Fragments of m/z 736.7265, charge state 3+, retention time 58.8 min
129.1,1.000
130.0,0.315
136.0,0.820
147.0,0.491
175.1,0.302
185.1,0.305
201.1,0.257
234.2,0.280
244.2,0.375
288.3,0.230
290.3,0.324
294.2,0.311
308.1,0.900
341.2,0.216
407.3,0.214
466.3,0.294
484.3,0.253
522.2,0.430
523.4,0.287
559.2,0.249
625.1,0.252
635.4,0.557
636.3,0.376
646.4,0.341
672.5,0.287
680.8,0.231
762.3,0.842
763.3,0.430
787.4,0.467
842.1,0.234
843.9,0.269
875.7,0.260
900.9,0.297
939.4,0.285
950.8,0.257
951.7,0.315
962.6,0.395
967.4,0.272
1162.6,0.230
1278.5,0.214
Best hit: GIHVDIPAKDAESLGPFQVSK 99%
Mods: none; Molecular formula: C99H158N26O31; Theoretical neutral mass: 2207.1586 Da; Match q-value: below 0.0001; Source protein: Electron transfer flavoprotein subunit beta (XELAEV_18036318mg, A0A974HDC5); Protein positions: 85-105; Taxon: Xenopus laevis; Measured neutral mass: 2207.158 Da; Residues whose order the peaks leave open: G1-H3, P7-K9, S13-L14, G15-V19
Assigned peaks:
129.1,1.000 "y1-H2O"
130.0,0.315 "unknown"
136.0,0.820 "unknown"
147.0,0.491 "y1"
175.1,0.302 "unknown"
185.1,0.305 "unknown"
201.1,0.257 "unknown"
234.2,0.280 "y2"
244.2,0.375 "unknown"
288.3,0.230 "unknown"
290.3,0.324 "unknown"
294.2,0.311 "unknown"
308.1,0.900 "b3"
341.2,0.216 "unknown"
407.3,0.214 "b4"
466.3,0.294 "b9^2+"
484.3,0.253 "unknown"
522.2,0.430 "b5"
523.4,0.287 "unknown"
559.2,0.249 "b11^2+"
625.1,0.252 "unknown"
635.4,0.557 "b6"
636.3,0.376 "unknown"
646.4,0.341 "unknown"
672.5,0.287 "unknown"
680.8,0.231 "unknown"
762.3,0.842 "y7"
763.3,0.430 "y7 isotope"
787.4,0.467 "y15^2+"
842.1,0.234 "unknown"
843.9,0.269 "y16^2+"
875.7,0.260 "unknown"
900.9,0.297 "unknown"
939.4,0.285 "unknown"
950.8,0.257 "y18^2+"
951.7,0.315 "unknown"
962.6,0.395 "y9"
967.4,0.272 "unknown"
1162.6,0.230 "y11"
1278.5,0.214 "unknown"

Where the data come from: The biological material was derived from Xenopus laevis. The study asks why the histone variant H3.3, and in particular its serine 31, is required for Xenopus gastrulation. Biotinylated H3.3 N-terminal tail peptides (wild type, S31A, phospho-mimic S31D) were used as baits in pull-downs from interphase or mitotic Xenopus egg extracts to identify proteins attracted or repelled by the S31 change. Experimental condition: material: egg extract; extract: biotinylated H3.3 N-terminal tail peptide pull-down, streptavidin beads. Peptides were produced with trypsin as the protease. Mass spectrometer: Orbitrap Fusion. Fragmentation method: HCD. Expect fragment mass errors of up to 0.5 m/z.